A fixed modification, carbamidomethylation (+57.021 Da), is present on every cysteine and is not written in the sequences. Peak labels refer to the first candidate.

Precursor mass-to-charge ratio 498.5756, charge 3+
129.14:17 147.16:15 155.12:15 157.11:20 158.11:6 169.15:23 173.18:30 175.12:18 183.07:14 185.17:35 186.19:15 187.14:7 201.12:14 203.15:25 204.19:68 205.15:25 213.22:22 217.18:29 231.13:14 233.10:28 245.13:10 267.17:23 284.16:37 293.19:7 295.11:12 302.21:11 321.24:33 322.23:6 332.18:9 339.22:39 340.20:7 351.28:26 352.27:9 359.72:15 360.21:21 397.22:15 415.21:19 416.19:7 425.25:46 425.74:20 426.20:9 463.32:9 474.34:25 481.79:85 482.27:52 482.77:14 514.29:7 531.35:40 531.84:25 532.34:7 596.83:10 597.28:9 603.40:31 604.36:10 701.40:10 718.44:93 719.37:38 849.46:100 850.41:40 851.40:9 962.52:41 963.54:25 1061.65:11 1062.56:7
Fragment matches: 173.18 [a2] | 175.12 [y1] | 183.07 [b2-H2O] | 201.12 [b2] | 284.16 [y7+++ or b3-H2O] | 293.19 [y5-H2O++] | 302.21 [b3] | 359.72 [y6++] | 415.21 [b4-H2O] | 416.19 [b4-H2O isotope] | 425.25 [y7++] | 474.34 [y4] | 481.79 [y8++] | 514.29 [b5-H2O] | 531.35 [y9++] | 532.34 [b5] | 597.28 [y10++] | 603.40 [y5] | 604.36 [y5 isotope] | 701.40 [y6-NH3] | 718.44 [y6] | 719.37 [y6 isotope] | 849.46 [y7] | 850.41 [y7 isotope] | 962.52 [y8] | 963.54 [y8 isotope] | 1061.65 [y9] | 1062.56 [y9 isotope]
Likeliest peptide: EATMVLMDENGKR
Reliability: 99%
Modified residues: none | Formula: C60H104N18O22S2 | Calculated mass: 1492.7014 Da | Mass error: +2.4 ppm | Intensity explained: 52% | Cleavages seen: 9 of 12 | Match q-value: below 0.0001 | Order not fixed by the main ion series: E1-A2, N10-K12

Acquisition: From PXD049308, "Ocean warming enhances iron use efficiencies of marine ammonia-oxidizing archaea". Source species: Nitrosopumilus maritimus SCM1. Sample details: strain: SCM1; material: whole cells; medium: trace metal clean medium with 1 mM ammonia. Protein cleavage by trypsin. Source instrument: Orbitrap Fusion. Fragment masses are of low resolution, good to about 0.5 m/z.